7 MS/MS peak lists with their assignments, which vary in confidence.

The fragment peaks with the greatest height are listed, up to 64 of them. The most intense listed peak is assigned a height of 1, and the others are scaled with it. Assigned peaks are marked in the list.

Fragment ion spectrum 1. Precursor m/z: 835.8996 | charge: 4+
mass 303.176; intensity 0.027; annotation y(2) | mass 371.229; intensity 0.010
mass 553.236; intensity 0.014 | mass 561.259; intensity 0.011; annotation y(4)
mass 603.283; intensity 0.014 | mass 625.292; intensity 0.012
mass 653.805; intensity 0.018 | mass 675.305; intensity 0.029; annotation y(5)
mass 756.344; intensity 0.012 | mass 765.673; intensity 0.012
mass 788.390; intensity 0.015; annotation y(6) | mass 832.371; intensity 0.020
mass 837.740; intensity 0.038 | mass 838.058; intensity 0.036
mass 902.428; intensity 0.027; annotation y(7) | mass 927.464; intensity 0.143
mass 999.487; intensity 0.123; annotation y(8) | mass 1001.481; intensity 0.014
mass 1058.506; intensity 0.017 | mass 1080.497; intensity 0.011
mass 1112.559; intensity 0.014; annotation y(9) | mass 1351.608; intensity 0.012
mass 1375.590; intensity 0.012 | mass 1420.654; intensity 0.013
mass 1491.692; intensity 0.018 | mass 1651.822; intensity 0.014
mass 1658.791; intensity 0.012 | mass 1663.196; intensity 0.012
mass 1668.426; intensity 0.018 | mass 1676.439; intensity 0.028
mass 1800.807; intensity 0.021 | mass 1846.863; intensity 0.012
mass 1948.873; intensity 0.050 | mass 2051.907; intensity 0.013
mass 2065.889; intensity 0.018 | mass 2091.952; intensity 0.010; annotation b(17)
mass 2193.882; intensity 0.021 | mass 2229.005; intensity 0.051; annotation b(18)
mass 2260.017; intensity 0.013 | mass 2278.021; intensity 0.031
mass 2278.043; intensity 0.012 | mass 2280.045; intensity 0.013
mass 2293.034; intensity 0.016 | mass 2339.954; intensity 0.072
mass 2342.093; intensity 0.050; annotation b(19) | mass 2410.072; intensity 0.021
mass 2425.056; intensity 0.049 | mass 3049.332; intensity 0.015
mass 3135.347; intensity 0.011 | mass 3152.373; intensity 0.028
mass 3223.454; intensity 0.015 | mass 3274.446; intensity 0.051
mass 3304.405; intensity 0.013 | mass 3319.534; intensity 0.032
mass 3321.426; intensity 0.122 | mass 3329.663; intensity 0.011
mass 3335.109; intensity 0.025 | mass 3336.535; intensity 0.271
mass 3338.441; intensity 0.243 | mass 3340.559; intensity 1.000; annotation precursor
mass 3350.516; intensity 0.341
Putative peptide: ADNKFNKEQQNAFYEILHLPNLNEEQR, carrying a potassium ion in place of a proton (+37.956 Da) at an undetermined site
Estimated confidence: 40%
Other contenders: -

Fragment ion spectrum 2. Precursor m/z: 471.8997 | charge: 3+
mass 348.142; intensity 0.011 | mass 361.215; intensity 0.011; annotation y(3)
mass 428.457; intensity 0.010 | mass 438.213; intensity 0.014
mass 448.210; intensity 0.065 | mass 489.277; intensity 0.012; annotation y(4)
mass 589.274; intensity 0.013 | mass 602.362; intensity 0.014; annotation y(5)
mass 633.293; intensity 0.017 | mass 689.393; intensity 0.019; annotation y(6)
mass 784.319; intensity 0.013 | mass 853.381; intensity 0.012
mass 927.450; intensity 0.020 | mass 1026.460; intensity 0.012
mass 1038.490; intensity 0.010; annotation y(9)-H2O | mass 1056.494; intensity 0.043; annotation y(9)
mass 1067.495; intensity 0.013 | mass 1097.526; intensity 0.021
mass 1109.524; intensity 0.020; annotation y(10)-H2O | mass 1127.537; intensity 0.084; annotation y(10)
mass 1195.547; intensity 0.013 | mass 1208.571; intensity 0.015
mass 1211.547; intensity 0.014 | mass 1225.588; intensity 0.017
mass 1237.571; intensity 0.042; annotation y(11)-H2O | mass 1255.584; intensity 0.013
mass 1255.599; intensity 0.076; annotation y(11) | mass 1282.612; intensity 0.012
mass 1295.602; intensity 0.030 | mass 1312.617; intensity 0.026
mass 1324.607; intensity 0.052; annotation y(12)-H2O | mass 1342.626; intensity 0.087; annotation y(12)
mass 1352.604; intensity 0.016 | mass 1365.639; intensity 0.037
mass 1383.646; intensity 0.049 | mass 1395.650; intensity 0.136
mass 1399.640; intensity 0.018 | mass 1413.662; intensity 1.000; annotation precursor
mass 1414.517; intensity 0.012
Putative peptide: ASQAEISSLQSVR with a potassium ion in place of a proton (+37.956 Da); the site is not settled
Estimated confidence: 90%
Other contenders: -

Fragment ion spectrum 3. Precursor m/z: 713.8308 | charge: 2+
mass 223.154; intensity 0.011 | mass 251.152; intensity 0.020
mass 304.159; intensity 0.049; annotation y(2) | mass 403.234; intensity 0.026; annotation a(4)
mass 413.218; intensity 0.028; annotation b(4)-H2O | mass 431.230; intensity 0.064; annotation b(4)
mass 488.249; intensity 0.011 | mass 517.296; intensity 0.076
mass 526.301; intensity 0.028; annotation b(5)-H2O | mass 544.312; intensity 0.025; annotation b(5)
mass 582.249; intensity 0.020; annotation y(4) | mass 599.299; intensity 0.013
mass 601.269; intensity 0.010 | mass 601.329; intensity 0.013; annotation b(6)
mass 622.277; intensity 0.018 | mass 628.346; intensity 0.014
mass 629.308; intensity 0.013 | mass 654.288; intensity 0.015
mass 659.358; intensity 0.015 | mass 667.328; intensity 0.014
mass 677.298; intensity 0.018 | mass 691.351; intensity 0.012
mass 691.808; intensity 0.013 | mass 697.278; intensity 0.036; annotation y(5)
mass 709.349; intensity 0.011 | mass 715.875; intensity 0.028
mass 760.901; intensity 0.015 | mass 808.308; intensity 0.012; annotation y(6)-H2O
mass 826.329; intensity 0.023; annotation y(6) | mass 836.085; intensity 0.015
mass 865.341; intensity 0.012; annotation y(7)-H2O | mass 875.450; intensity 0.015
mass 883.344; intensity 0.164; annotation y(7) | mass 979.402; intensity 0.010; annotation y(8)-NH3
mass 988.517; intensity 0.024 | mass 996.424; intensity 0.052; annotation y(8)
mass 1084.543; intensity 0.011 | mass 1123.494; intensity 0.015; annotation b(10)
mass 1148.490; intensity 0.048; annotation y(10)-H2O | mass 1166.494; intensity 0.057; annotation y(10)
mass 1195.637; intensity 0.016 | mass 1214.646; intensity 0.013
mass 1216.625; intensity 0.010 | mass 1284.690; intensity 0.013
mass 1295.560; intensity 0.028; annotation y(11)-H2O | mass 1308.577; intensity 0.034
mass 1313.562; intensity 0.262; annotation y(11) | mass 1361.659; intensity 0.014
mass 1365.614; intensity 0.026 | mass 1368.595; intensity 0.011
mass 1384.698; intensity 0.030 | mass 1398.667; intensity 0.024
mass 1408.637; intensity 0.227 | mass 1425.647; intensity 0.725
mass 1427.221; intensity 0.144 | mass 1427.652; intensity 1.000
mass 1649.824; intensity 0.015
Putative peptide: IFT(-h2o)SIGEDYDER
Estimated confidence: 70%
Other contenders: IFTS(-h2o)IGEDYDER (20%)

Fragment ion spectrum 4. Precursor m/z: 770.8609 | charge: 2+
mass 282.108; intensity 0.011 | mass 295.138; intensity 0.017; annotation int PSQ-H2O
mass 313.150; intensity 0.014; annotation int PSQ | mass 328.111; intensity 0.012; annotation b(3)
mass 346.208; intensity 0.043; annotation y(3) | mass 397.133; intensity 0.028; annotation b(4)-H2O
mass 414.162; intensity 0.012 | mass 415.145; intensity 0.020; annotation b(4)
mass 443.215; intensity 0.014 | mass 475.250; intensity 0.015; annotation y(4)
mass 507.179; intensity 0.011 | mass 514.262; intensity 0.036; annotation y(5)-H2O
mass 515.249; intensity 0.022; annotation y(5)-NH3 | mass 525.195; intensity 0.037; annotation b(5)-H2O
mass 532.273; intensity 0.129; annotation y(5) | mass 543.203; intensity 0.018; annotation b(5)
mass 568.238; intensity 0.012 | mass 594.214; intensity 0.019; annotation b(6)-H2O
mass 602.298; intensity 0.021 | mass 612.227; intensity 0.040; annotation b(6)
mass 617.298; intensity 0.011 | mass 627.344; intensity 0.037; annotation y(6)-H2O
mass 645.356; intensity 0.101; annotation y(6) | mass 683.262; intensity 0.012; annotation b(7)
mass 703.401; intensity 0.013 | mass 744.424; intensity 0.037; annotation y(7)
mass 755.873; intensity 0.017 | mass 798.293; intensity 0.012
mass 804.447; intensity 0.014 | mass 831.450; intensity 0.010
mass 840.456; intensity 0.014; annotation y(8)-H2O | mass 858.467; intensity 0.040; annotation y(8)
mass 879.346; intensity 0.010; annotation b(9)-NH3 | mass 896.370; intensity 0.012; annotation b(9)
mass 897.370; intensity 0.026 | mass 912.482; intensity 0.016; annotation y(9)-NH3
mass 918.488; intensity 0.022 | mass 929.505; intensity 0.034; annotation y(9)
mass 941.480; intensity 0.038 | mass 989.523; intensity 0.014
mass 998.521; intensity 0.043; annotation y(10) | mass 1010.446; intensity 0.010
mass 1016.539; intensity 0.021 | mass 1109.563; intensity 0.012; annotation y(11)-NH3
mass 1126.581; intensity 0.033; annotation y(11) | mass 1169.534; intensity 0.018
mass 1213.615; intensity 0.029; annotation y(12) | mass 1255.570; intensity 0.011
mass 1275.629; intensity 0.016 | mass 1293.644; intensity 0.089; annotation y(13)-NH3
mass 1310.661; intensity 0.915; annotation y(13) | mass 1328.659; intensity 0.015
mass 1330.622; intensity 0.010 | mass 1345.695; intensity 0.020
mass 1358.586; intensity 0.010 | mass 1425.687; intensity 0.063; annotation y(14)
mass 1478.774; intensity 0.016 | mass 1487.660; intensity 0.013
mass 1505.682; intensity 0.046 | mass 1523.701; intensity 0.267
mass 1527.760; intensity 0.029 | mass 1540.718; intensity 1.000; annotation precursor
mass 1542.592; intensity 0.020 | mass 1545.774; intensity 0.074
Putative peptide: DDPSQS(-h2o)ANVLGEAQK
Estimated confidence: 85%
Other contenders: -

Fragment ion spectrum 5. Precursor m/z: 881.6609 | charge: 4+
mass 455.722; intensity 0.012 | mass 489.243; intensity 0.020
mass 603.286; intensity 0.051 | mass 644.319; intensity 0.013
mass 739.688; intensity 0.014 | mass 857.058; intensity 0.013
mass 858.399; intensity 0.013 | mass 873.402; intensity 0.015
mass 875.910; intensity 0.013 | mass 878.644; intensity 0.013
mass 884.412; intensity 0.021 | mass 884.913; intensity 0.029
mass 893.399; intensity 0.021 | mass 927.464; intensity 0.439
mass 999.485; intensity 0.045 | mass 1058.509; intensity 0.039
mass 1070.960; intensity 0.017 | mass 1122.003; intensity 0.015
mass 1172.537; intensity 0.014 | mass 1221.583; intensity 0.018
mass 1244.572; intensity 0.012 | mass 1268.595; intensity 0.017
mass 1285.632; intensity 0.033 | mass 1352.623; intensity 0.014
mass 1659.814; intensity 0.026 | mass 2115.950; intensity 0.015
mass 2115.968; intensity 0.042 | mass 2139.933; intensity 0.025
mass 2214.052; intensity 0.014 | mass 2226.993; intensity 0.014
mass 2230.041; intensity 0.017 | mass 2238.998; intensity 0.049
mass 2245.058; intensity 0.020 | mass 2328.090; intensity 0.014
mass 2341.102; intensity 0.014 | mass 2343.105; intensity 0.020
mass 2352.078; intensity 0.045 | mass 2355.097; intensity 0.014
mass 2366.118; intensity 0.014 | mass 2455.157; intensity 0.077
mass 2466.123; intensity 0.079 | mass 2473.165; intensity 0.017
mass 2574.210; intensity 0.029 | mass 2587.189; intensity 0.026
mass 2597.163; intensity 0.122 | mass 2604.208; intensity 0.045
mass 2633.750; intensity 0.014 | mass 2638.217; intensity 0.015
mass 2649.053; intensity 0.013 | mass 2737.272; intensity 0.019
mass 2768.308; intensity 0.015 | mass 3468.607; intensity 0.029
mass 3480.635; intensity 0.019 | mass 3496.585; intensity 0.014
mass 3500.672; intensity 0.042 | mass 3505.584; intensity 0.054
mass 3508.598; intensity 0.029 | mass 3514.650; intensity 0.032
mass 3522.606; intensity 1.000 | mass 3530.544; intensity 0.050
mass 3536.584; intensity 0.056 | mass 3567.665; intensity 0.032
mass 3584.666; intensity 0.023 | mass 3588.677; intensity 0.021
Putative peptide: none found

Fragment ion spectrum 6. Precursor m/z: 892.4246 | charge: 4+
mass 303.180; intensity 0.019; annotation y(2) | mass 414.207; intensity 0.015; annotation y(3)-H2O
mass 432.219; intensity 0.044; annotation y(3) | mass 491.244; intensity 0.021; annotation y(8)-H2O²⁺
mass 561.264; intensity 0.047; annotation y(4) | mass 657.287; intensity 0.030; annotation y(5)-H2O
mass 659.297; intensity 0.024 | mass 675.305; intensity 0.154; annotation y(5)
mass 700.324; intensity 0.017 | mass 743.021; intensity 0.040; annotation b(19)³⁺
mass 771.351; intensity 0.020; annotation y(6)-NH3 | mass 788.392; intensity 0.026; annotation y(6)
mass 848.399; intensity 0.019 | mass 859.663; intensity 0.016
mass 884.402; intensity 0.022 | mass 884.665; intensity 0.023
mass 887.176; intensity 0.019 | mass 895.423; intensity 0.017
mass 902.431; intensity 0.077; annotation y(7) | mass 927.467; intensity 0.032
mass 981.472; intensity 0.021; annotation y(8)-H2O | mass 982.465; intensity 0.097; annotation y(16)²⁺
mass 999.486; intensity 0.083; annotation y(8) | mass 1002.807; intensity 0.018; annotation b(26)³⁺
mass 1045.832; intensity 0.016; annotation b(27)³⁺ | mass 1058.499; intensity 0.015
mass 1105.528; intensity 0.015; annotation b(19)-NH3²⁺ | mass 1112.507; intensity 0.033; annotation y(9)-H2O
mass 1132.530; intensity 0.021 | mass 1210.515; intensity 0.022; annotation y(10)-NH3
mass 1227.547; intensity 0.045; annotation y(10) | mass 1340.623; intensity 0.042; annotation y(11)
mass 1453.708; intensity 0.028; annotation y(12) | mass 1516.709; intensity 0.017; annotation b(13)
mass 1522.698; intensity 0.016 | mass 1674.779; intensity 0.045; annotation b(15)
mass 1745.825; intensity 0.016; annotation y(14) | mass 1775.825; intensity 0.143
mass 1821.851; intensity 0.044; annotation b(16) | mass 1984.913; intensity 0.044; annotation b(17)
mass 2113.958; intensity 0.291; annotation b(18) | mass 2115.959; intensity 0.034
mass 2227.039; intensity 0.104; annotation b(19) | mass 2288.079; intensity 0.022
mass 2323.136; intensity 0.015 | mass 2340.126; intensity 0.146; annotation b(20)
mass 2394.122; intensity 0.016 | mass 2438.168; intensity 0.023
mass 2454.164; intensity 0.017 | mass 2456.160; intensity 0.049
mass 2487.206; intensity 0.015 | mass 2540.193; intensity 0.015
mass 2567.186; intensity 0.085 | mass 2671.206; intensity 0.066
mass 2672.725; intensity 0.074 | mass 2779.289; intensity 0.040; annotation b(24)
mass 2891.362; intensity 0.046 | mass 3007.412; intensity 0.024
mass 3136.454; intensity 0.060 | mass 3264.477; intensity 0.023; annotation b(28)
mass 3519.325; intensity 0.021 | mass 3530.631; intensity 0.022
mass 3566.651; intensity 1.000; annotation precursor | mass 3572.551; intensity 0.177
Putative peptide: ADAQQNKFNKDQQSAFYEILN(-nh3)MPNLNEEQR
Estimated confidence: 70%
Other contenders: -

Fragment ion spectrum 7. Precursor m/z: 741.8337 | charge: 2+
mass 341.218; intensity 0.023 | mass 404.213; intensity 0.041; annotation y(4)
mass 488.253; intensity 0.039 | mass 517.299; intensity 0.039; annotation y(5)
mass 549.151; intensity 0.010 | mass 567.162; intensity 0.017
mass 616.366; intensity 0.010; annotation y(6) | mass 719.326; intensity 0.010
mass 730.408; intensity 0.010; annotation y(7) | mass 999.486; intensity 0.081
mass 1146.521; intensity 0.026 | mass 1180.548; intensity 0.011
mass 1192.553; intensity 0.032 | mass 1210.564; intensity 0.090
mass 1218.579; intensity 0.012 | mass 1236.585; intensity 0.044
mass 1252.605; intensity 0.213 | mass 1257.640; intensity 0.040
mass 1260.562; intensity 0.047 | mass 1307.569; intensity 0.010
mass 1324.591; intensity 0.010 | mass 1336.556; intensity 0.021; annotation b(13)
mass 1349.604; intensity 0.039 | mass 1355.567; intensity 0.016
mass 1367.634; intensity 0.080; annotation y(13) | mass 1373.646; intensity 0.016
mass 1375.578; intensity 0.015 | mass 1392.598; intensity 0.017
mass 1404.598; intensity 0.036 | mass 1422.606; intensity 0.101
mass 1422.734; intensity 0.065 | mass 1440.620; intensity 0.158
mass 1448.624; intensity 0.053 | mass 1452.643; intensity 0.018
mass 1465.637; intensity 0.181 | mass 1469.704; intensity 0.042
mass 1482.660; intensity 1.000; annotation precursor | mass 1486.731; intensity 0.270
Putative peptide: DDPSQSTNVLGEAK, carrying a sodium ion in place of a proton (+21.982 Da) at an undetermined site
Estimated confidence: 40%
Other contenders: -

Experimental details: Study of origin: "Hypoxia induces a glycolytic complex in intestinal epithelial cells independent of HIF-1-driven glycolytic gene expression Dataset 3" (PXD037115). The biological material was derived from Homo sapiens. The study asks how hypoxia promotes glycolysis beyond HIF-1-driven transcription of glycolytic enzymes. Rate-limiting glycolytic enzymes were immunoprecipitated from Caco-2 intestinal epithelial cells kept in normoxia or hypoxia (1% O2), and their interactomes were analysed by mass spectrometry. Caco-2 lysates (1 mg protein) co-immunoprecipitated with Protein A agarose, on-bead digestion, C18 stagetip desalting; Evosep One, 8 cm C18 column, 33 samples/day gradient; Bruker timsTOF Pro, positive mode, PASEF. The protein sample was treated with trypsin for digestion. Peaks come from MaxQuant's processed lists, in which most multiply charged fragments are given as 1+.